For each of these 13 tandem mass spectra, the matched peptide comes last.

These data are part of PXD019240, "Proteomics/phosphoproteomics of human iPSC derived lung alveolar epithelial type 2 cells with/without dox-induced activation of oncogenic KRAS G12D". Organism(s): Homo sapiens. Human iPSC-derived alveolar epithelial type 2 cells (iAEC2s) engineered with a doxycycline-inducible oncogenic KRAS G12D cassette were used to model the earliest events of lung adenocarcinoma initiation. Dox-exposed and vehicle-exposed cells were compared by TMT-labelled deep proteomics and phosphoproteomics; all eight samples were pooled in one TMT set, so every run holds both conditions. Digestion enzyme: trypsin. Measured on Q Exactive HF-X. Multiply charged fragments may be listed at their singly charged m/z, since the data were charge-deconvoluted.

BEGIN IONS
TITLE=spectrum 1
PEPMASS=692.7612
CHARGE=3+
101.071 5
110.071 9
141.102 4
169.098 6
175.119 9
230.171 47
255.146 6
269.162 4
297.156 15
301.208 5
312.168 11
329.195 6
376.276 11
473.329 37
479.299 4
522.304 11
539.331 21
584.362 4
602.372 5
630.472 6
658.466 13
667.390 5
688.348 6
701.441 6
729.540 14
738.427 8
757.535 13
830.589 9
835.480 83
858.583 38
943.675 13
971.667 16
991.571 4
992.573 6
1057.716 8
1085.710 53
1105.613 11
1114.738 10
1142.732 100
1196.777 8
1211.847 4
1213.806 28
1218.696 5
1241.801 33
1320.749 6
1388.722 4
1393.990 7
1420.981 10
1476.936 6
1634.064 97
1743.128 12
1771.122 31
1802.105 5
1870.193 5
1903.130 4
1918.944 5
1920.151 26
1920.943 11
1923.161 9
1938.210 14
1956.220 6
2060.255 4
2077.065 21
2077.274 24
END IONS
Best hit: (+229.16)-AK(+229.16)VTLNGVPAQPLGPR
Probability correct: 0.99
Modifications: a TMT 6/10/11-plex tag on the N-terminus and a TMT 6/10/11-plex tag on K2
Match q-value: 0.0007
Fragment annotation: 101.071 (imm(Q)); 141.102 (int(PA-CO)); 169.098 (int(PA)); 175.119 (y1+); 230.171 (intact tag); 255.146 (y2-NH3+); 297.156 (int(PAQ)); 301.208 (b1+); 312.168 (y3-NH3+); 329.195 (y3+); 522.304 (y5-NH3+); 539.331 (y5+); 630.472 (a2+); 658.466 (b2+); 667.390 (y6+); 729.540 (a3+); 738.427 (y7+); 757.535 (b3+); 830.589 (a4+); 835.480 (y8+); 858.583 (b4+); 943.675 (a5+); 971.667 (b5+); 991.571 (y10+); 1057.716 (a6+); 1085.710 (b6+); 1105.613 (y11+); 1114.738 (a7+); 1142.732 (b7+); 1213.806 (a8+); 1218.696 (y12+); 1241.801 (b8+)

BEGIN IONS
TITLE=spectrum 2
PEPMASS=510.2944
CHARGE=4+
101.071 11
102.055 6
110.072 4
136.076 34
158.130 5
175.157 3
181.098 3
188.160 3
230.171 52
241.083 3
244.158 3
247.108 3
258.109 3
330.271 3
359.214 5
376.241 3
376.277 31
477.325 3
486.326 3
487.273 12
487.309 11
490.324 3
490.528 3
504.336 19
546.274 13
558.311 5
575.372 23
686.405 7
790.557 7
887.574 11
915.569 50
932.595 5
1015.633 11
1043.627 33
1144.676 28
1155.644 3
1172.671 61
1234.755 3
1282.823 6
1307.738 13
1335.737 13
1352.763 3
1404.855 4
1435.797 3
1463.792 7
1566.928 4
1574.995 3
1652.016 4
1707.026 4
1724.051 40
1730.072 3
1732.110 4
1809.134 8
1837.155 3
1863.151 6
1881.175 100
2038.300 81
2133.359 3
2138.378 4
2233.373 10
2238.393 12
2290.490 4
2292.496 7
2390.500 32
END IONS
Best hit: (+229.16)-EQAK(+229.16)QEYQAQK(+229.16)
Probability correct: 0.99
Modifications: a TMT 6/10/11-plex tag on the N-terminus, a TMT 6/10/11-plex tag on K4 and a TMT 6/10/11-plex tag on K11
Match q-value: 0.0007
Fragment annotation: 101.071 (imm(Q)); 102.055 (imm(E)); 136.076 (imm(Y)); 230.171 (intact tag); 244.158 (y2-NH3++); 359.214 (b1+); 376.277 (y1+); 486.326 (y2-H2O+); 487.273 (b2+); 487.309 (y2-NH3+); 504.336 (y2+); 558.311 (b3+); 575.372 (y3+); 686.405 (y4-NH3+); 887.574 (a4+); 915.569 (b4+); 1015.633 (a5+); 1043.627 (b5+); 1144.676 (a6+); 1155.644 (b6-NH3+); 1172.671 (b6+); 1307.738 (a7+); 1335.737 (b7+); 1435.797 (a8+); 1463.792 (b8+)

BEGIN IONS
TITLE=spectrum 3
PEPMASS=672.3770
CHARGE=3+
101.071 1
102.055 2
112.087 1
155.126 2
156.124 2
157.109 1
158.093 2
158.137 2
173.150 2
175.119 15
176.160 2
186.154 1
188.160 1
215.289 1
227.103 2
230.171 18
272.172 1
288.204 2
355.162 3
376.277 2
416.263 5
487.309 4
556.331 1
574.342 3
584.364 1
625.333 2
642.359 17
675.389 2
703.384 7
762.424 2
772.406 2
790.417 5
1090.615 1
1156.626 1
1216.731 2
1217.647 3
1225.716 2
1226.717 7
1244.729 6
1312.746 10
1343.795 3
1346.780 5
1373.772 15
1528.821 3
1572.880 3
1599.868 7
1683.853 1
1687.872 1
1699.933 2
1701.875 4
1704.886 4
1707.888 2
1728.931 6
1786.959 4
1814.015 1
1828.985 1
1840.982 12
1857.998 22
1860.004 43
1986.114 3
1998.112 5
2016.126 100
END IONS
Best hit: (+42.01)-SK(+229.16)SESPK(+229.16)EPEQLR
Probability correct: 0.99
Modifications: acetylation on the N-terminus, a TMT 6/10/11-plex tag on K2 and a TMT 6/10/11-plex tag on K7
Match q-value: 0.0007
Fragment annotation: 101.071 (imm(Q)); 102.055 (a1+); 112.087 (imm(R-NH3)); 157.109 (y1-H2O+); 158.093 (y1-NH3+); 175.119 (y1+); 230.171 (intact tag); 288.204 (y2+); 355.162 (int(PEQ)); 416.263 (y3+); 487.309 (b2+); 556.331 (b3-H2O+); 574.342 (b3+); 584.364 (int(PK(+229.16)E)); 625.333 (y5-NH3+); 642.359 (y5+); 675.389 (a4+); 703.384 (b4+); 762.424 (a5+); 772.406 (b5-H2O+); 790.417 (b5+); 1216.731 (a7+); 1225.716 (y8+); 1226.717 (b7-H2O+); 1244.729 (b7+); 1312.746 (y9+); 1373.772 (b8+); 1528.821 (y11+); 1599.868 (b10+)

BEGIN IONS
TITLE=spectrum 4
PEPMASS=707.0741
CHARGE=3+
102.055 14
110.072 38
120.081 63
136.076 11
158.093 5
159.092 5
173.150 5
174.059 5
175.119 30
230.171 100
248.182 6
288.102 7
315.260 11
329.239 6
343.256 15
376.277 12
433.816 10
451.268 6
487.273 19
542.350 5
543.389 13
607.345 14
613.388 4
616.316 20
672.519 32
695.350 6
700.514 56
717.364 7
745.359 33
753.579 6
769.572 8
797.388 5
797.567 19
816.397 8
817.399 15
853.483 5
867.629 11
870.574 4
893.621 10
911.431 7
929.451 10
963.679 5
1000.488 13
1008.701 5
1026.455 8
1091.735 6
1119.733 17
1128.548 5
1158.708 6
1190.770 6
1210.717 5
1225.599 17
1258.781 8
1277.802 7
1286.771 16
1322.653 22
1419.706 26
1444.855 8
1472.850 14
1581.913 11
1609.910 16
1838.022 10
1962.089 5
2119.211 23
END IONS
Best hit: (+229.16)-LK(+229.16)PPPQASFTSNAFR
Probability correct: 0.99
Modifications: a TMT 6/10/11-plex tag on the N-terminus and a TMT 6/10/11-plex tag on K2
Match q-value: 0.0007
Fragment annotation: 120.081 (imm(F)); 158.093 (y1-NH3+); 175.119 (y1+); 230.171 (intact tag); 315.260 (a1+); 343.256 (b1+); 672.519 (a2+); 695.350 (y6+); 700.514 (b2+); 769.572 (a3+); 797.567 (b3+); 929.451 (y8+); 1000.488 (y9+); 1091.735 (a6+); 1119.733 (b6+); 1128.548 (y10+); 1190.770 (b7+); 1225.599 (y11+); 1277.802 (b8+); 1322.653 (y12+); 1419.706 (y13+); 2119.211 (prec+)

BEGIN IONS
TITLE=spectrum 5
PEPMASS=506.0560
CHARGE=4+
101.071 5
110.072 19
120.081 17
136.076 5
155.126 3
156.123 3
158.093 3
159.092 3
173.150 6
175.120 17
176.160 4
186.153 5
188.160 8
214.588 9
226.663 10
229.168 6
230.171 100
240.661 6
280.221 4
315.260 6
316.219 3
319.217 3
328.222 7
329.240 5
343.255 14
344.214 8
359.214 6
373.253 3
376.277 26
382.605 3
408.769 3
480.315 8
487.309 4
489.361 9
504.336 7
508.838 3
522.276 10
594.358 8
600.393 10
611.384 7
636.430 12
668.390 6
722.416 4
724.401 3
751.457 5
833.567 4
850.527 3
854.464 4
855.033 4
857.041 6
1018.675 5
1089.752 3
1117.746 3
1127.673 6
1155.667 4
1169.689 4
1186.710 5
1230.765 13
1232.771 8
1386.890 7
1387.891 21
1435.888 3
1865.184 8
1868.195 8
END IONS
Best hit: (+229.16)-LHNQLQELK(+229.16)GNIR
Probability correct: 0.99
Modifications: a TMT 6/10/11-plex tag on the N-terminus and a TMT 6/10/11-plex tag on K9
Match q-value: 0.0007
Fragment annotation: 101.071 (imm(Q)); 110.072 (imm(H)); 158.093 (y1-NH3+); 175.120 (y1+); 230.171 (intact tag); 240.661 (b2++); 315.260 (a1+); 343.255 (b1+); 408.769 (y5++); 480.315 (b2+); 594.358 (b3+); 722.416 (b4+); 1169.689 (y8-NH3+); 1186.710 (y8+)

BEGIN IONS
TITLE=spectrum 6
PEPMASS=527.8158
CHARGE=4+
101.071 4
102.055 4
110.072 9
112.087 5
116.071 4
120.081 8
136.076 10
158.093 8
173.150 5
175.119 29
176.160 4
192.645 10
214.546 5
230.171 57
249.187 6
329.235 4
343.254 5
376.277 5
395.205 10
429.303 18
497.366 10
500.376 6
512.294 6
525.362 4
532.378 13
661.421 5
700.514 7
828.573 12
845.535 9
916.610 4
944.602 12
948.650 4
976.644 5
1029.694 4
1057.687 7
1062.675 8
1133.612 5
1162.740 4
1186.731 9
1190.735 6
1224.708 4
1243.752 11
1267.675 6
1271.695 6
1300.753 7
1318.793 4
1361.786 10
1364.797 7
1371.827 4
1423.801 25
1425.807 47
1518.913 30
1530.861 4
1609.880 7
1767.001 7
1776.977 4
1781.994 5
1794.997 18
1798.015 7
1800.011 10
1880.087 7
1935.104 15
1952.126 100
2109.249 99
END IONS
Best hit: (+229.16)-IK(+229.16)QFSQQEEK(+229.16)R
Probability correct: 0.90
Modifications: a TMT 6/10/11-plex tag on the N-terminus, a TMT 6/10/11-plex tag on K2 and a TMT 6/10/11-plex tag on K10
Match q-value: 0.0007
Fragment annotation: 101.071 (imm(Q)); 102.055 (imm(E)); 112.087 (imm(R-NH3)); 120.081 (imm(F)); 158.093 (y1-NH3+); 175.119 (y1+); 230.171 (intact tag); 343.254 (b1+); 532.378 (y2+); 661.421 (y3+); 700.514 (b2+); 828.573 (b3+); 1062.675 (b5+); 1133.612 (y7+); 1162.740 (a6+); 1190.735 (b6+); 1318.793 (b7+)

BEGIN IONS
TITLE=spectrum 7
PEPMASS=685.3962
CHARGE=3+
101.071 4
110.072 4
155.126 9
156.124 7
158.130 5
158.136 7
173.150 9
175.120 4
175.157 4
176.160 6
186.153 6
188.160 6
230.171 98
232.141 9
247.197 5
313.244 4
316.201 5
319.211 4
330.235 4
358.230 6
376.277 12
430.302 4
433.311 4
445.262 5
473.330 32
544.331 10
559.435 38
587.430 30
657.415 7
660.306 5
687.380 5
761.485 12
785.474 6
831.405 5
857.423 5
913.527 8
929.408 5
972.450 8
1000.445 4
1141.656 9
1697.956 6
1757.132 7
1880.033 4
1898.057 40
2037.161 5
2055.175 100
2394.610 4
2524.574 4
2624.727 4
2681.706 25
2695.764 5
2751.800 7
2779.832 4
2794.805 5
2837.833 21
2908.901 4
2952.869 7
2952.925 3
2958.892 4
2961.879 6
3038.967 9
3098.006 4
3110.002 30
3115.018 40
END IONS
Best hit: (+229.16)-QSVIQQPAPDRGTAK(+229.16)
Probability correct: 0.90
Modifications: a TMT 6/10/11-plex tag on the N-terminus and a TMT 6/10/11-plex tag on K15
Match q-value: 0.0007
Fragment annotation: 101.071 (imm(Q)); 230.171 (intact tag); 330.235 (a1+); 358.230 (b1+); 376.277 (y1+); 445.262 (b2+); 544.331 (b3+); 657.415 (b4+); 761.485 (y5+); 785.474 (b5+); 913.527 (b6+); 1141.656 (y9+)

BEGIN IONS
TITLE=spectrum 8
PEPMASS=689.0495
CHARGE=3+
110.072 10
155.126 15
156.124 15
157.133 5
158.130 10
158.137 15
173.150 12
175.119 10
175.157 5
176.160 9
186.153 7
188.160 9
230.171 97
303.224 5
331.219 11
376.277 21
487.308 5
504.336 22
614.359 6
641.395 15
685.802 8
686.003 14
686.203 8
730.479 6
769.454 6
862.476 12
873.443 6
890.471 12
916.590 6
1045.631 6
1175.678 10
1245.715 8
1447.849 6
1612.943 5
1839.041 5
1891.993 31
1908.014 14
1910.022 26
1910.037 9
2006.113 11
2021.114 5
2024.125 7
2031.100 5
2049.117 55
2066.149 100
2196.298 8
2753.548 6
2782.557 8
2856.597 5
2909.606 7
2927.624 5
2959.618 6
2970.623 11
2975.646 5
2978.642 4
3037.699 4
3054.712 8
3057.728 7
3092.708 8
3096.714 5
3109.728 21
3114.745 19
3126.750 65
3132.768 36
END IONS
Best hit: (+229.16)-GGNRFEPYANPTK(+229.16)R
Probability correct: 0.90
Modifications: a TMT 6/10/11-plex tag on the N-terminus and a TMT 6/10/11-plex tag on K13
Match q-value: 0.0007
Fragment annotation: 175.119 (y1+); 230.171 (intact tag); 614.359 (b4+); 730.479 (y4+); 862.476 (a6+); 873.443 (b6-NH3+); 890.471 (b6+); 1175.678 (y8+)

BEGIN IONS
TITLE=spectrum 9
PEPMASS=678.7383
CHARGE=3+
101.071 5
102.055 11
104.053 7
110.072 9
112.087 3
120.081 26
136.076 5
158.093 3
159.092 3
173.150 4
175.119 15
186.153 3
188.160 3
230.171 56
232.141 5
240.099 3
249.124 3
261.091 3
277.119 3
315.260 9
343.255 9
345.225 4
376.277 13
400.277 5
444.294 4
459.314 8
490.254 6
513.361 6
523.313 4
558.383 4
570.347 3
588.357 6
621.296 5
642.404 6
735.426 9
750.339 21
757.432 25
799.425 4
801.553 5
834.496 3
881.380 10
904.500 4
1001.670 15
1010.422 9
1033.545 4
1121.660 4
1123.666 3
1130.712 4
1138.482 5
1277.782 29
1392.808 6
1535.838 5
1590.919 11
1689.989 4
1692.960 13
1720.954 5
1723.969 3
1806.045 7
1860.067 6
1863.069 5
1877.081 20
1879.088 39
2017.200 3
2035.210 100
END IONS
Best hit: (+229.16)-LGLEDFESLK(+229.16)VIGR
Probability correct: 0.99
Modifications: a TMT 6/10/11-plex tag on the N-terminus and a TMT 6/10/11-plex tag on K10
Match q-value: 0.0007
Fragment annotation: 102.055 (imm(E)); 112.087 (imm(R-NH3)); 120.081 (imm(F)); 158.093 (y1-NH3+); 175.119 (y1+); 230.171 (intact tag); 232.141 (y2+); 315.260 (a1+); 343.255 (b1+); 345.225 (y3+); 400.277 (b2+); 444.294 (y4+); 513.361 (b3+); 558.383 (int(SLK(+229.16))); 642.404 (b4+); 757.432 (b5+); 801.553 (y5+); 904.500 (b6+); 1001.670 (y7+); 1033.545 (b7+); 1130.712 (y8+); 1277.782 (y9+); 1392.808 (y10+); 1590.919 (b10+); 1689.989 (b11+)

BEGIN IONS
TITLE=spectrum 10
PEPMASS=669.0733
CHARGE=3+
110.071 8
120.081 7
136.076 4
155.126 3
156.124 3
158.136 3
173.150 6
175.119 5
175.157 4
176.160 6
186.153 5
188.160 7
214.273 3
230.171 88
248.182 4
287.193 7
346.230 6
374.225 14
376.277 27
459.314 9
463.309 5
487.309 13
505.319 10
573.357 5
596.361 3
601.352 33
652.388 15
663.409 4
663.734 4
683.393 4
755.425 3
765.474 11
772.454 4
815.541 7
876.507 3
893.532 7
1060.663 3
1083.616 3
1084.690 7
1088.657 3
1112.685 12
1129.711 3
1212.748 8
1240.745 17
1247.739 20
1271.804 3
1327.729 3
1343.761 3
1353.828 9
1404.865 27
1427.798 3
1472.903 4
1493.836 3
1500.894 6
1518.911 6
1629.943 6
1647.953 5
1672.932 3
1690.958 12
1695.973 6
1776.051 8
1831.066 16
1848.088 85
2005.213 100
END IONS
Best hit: (+229.16)-GSLNPGK(+229.16)QLFEK(+229.16)
Probability correct: 0.99
Modifications: a TMT 6/10/11-plex tag on the N-terminus, a TMT 6/10/11-plex tag on K7 and a TMT 6/10/11-plex tag on K12
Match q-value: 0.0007
Fragment annotation: 120.081 (imm(F)); 230.171 (intact tag); 287.193 (b1+); 346.230 (a2+); 374.225 (b2+); 376.277 (y1+); 459.314 (a3+); 487.309 (b3+); 505.319 (y2+); 573.357 (a4+); 601.352 (b4+); 652.388 (y3+); 755.425 (b6+); 765.474 (y4+); 876.507 (y5-NH3+); 893.532 (y5+); 1084.690 (a7+); 1112.685 (b7+); 1212.748 (a8+); 1240.745 (b8+); 1353.828 (b9+); 1404.865 (y8+); 1472.903 (a10+); 1500.894 (b10+); 1518.911 (y9+); 1629.943 (b11+); 2005.213 (prec+)

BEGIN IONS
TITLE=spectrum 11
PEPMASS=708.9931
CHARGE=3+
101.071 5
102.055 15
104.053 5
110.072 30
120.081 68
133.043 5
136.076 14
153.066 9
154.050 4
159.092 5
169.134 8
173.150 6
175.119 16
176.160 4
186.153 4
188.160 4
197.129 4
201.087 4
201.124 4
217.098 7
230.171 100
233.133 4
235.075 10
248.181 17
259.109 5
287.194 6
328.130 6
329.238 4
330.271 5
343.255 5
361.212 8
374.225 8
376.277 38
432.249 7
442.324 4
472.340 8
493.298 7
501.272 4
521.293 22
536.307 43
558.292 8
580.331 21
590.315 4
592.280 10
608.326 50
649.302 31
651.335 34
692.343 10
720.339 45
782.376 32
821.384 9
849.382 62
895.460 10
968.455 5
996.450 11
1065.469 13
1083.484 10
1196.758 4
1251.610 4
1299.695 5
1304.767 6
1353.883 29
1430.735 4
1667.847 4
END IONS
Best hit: (+229.16)-MAC(+57.02)GAEFSM(+15.99)IMDC(+57.02)K(+229.16)
Probability correct: 0.99
Modifications: a TMT 6/10/11-plex tag on the N-terminus, carbamidomethylation on C3, oxidation on M9, carbamidomethylation on C13 and a TMT 6/10/11-plex tag on K14
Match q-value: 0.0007
Fragment annotation: 102.055 (imm(E)); 104.053 (imm(M)); 120.081 (imm(F)); 133.043 (imm(C(cam))); 201.087 (int(AE)); 230.171 (intact tag); 235.075 (int(SM(+15.99))); 361.212 (b1+); 376.277 (y1+); 432.249 (b2+); 536.307 (y2+); 592.280 (b3+); 649.302 (b4+); 651.335 (y3+); 692.343 (a5+); 720.339 (b5+); 782.376 (y4+); 821.384 (a6+); 849.382 (b6+); 895.460 (y5+); 968.455 (a7+); 996.450 (b7+); 1065.469 (b8-H2O+); 1083.484 (b8+)

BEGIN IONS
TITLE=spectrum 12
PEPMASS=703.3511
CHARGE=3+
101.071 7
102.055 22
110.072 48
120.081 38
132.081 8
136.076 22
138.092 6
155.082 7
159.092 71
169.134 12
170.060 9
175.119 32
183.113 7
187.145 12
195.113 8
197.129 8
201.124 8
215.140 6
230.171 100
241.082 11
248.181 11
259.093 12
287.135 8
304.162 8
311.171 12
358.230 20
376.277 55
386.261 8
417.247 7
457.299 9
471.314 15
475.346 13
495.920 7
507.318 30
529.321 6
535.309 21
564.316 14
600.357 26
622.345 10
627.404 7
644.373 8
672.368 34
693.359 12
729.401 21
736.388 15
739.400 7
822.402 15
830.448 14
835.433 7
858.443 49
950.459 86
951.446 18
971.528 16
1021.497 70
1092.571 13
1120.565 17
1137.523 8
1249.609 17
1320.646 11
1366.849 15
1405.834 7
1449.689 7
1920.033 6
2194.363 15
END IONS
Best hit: (+229.16)-QIEEELWEEEFIER
Probability correct: 0.99
Modifications: a TMT 6/10/11-plex tag on the N-terminus
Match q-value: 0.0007
Fragment annotation: 101.071 (imm(Q)); 102.055 (imm(E)); 120.081 (imm(F)); 159.092 (imm(W)); 175.119 (y1+); 230.171 (intact tag); 287.135 (y2-NH3+); 304.162 (y2+); 358.230 (b1+); 417.247 (y3+); 471.314 (b2+); 564.316 (y4+); 600.357 (b3+); 693.359 (y5+); 729.401 (b4+); 822.402 (y6+); 830.448 (a5+); 858.443 (b5+); 951.446 (y7+); 971.528 (b6+); 1137.523 (y8+)

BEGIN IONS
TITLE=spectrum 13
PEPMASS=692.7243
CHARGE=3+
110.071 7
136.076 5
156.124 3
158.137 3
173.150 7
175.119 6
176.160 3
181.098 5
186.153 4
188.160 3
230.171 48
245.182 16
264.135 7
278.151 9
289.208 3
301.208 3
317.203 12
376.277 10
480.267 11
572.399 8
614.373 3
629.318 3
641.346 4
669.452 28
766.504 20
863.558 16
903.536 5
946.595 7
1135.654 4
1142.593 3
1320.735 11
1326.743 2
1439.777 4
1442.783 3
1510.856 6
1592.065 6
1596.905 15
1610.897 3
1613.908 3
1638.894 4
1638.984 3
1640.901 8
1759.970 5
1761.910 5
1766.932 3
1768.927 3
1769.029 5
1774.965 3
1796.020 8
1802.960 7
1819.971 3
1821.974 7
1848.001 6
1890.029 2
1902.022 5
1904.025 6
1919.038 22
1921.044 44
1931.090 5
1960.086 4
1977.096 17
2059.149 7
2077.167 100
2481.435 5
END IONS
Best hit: (+229.16)-SYPK(+229.16)SNSSK(+229.16)EYV
Probability correct: 0.90
Modifications: a TMT 6/10/11-plex tag on the N-terminus, a TMT 6/10/11-plex tag on K4 and a TMT 6/10/11-plex tag on K9
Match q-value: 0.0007
Fragment annotation: 136.076 (imm(Y)); 230.171 (intact tag); 289.208 (a1+); 317.203 (b1+); 480.267 (b2+); 1135.654 (b6+); 1142.593 (y8+); 1596.905 (y10+); 1759.970 (y11+); 1796.020 (b10+)